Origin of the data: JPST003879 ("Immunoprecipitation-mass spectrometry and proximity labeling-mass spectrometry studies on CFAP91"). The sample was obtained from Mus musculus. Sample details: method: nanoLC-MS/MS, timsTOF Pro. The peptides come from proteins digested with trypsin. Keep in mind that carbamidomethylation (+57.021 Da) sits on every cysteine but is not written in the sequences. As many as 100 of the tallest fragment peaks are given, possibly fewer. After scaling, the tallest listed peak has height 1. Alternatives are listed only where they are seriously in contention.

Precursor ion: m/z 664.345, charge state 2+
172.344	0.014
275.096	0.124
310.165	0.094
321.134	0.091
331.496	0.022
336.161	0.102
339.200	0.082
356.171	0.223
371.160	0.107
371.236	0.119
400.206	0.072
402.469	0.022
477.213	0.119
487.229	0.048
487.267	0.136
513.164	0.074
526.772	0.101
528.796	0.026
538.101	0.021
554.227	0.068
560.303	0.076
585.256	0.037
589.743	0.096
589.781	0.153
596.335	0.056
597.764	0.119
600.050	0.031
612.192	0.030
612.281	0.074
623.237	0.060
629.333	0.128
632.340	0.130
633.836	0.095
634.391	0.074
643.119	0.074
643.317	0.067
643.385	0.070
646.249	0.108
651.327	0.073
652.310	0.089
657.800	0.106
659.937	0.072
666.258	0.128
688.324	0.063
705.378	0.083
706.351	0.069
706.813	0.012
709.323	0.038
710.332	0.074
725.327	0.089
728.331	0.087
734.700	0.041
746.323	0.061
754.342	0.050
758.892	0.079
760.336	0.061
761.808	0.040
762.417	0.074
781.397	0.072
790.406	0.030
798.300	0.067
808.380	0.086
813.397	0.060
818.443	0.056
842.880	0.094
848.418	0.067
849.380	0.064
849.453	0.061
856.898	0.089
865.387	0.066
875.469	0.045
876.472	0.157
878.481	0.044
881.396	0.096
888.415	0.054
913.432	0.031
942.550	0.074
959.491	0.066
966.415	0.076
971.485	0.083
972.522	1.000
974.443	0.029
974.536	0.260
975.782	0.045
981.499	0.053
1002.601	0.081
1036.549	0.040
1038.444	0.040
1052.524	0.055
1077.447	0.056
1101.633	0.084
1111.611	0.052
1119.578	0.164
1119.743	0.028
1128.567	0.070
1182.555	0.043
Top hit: AHFPGLPQASFR
Certainty: strong
Modified residues: none
Elemental formula: C62H90N18O15
Calculated monoisotopic mass: 1326.6833 Da
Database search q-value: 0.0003
Source protein: ENTH domain containing 1 (Enthd1, E9Q1Z2)
Measured neutral mass: 1326.675 Da
Order not fixed by the main ion series: A1-H2, P7-R12
Ion assignments: y6 705.378; y7 818.443; y8 875.469; y9 972.522; y10 1119.578; y10(2+) 560.303; b3 356.171; int. LPQ 339.200